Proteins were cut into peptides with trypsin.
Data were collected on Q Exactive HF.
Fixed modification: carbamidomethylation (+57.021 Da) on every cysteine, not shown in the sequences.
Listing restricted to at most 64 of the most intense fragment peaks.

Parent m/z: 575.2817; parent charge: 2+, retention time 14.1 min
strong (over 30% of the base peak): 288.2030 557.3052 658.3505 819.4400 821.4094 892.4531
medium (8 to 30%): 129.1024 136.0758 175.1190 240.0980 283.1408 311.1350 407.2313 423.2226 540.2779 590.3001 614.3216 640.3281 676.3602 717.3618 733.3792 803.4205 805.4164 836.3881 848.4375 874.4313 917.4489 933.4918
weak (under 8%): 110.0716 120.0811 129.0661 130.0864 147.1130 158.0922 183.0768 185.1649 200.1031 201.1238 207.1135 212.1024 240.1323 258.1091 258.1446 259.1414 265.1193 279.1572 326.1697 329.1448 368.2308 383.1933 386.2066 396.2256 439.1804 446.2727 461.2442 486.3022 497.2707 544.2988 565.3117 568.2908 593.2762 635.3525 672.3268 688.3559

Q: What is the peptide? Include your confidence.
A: EQAYTPGDLR - 99%

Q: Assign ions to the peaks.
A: 136.08 -> imm Y | 158.09 -> y1-NH3 | 175.12 -> y1 | 200.10 -> int QA | 240.10 -> b2-H2O | 258.11 -> b2 | 265.12 -> int YT | 279.16 -> y5²⁺ | 288.20 -> y2 | 311.14 -> b3-H2O | 329.14 -> b3 | 383.19 -> int PGDL | 386.21 -> y3-NH3 | 540.28 -> y5-NH3 | 557.31 -> y5 | 658.35 -> y6 | 821.41 -> y7 | 874.43 -> y8-H2O | 892.45 -> y8

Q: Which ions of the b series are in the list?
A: b2 and b3.

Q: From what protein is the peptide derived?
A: EF-hand domain-containing protein (PPAR00522_LOCUS18351, A0A7S0YM00, Polytomella parva), residues 340 to 349.

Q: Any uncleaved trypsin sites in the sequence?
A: Zero missed sites.

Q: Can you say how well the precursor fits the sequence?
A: The computed m/z is 575.2804; the error is therefore +2.3 ppm.